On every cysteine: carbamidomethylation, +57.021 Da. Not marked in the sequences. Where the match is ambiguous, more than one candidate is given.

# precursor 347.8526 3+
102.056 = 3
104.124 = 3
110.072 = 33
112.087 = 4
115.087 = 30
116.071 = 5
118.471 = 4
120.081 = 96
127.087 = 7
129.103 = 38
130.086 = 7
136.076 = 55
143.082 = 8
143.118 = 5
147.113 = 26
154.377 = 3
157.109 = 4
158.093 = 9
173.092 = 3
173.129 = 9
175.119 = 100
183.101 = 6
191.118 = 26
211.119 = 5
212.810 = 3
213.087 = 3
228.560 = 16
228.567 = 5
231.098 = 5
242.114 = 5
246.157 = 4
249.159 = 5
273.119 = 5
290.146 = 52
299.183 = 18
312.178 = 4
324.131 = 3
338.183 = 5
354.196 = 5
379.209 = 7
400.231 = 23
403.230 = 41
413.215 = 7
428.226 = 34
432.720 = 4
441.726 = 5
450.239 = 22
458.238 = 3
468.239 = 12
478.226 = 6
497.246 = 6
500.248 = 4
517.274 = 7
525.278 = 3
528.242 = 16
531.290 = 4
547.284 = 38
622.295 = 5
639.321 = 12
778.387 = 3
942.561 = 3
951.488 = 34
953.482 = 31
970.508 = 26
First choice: AAREPNIDR
How sure: 99%
Formula: C42H72N16O15; Monoisotopic mass: 1040.5363 Da; From protein: Eukaryotic translation initiation factor 4B (Eif4b, Q8BGD9); Residues the ladder does not order: none
Peak labels:
  175.119 y1
  290.146 y2
  403.230 y3
  517.274 y4
  450.239 y7++
  970.508 y8
  143.082 b2
  299.183 b3
  428.226 b4
  525.278 b5
  639.321 b6
  157.109 y1-H2O
  158.093 y1-NH3
  273.119 y2-NH3
  500.248 y4-NH3
  441.726 y7-NH3++
  953.482 y8-NH3
  622.295 b6-NH3
  115.087 a2
  400.231 a4
  497.246 int(REPN)
  102.056 imm(E)
  112.087 imm(R-NH3)

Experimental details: Sample from Mus musculus. Peptides were produced with trypsin as the protease. Mass spectrometer: Q Exactive HF. Fragment m/z values are singly charged equivalents where a charge could be assigned, and as recorded otherwise.